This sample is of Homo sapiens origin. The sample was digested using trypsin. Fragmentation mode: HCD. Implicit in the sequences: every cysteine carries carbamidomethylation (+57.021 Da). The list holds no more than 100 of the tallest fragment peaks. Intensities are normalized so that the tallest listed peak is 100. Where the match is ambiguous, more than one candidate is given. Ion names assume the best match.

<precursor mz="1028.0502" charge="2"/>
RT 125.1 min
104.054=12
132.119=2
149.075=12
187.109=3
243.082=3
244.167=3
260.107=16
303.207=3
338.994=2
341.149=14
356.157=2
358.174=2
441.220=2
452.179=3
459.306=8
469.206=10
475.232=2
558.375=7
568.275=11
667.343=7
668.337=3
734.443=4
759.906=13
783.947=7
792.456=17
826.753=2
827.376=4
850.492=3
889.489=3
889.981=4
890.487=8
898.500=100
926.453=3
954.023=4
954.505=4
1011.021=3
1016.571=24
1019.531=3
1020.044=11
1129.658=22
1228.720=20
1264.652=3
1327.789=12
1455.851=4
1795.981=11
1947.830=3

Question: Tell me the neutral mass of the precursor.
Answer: First m/z − 1.00728, then × 2: 2054.086 Da.

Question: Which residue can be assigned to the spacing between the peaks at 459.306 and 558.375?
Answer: The two peaks differ by 99.069; this matches valine (V), residue mass 99.068.

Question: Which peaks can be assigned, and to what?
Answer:
303.207,y3 +GVK
459.306,y4 +R
558.375,y5 +V
1016.571,y9
1129.658,y10 +I
1228.720,y11 +V
1327.789,y12 +V
1455.851,y13 +Q
792.456,y14²⁺ +Q
1795.981,y16 +PD
898.500,y16²⁺
260.107,b2 +MQ
827.376,b7
926.453,b8 +V
783.947,y14-NH3²⁺
889.489,y16-H2O²⁺
889.981,y16-NH3²⁺
954.023,y17-NH3²⁺
243.082,b2-NH3
1019.531,p-NH3²⁺
341.149,internal QPD
469.206,internal QPDQ
568.275,internal PDQQV
667.343,internal PDQQVV
104.054,imm(M)
890.487,y16-NH3²⁺ M+1

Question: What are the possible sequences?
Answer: MQPDQQVVINCAIVRGVK
Reliability: very strong